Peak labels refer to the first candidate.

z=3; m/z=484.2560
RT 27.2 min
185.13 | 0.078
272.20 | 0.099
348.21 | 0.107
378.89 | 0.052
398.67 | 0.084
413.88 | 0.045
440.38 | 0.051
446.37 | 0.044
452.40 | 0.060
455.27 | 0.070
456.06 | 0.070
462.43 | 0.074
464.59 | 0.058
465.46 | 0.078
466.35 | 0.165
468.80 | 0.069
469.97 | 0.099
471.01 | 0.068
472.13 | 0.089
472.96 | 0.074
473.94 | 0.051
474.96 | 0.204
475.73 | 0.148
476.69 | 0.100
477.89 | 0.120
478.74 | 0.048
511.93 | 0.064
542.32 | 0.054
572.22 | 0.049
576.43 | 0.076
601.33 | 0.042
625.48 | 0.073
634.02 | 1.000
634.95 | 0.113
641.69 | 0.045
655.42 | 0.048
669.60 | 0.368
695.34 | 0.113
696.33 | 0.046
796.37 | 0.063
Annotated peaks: y4 (469.97), y6 +PQ (695.34), y6^2 (348.21), y7 +T (796.37), y7^2 (398.67), y8^2 +I (455.27), y9^2 +L (511.93), y10^2 +E (576.43), y11^2 +D (634.02), y12^2 +A (669.60), b2 +LA (185.13), b5 +DEL (542.32), b6 +I (655.42), a3 (272.20), y6 M+1 (696.33)
ID: LADELITPQGHEK
Probability correct: 0.99
Calculated mass: 1449.7464 Da | Share of listed intensity explained: 54% | Cleavage: one end was not made by the enzyme

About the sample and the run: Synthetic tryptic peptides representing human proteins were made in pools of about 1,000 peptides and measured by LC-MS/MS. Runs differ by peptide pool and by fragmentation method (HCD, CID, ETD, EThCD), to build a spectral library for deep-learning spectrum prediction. Recorded for this sample: run type: standard; material: synthetic tryptic peptide pool. MS instrument: Orbitrap Fusion ETD | fragmentation: CID. Fragments were measured at unit resolution, so match them within 0.5 m/z. The peptides are synthetic standards.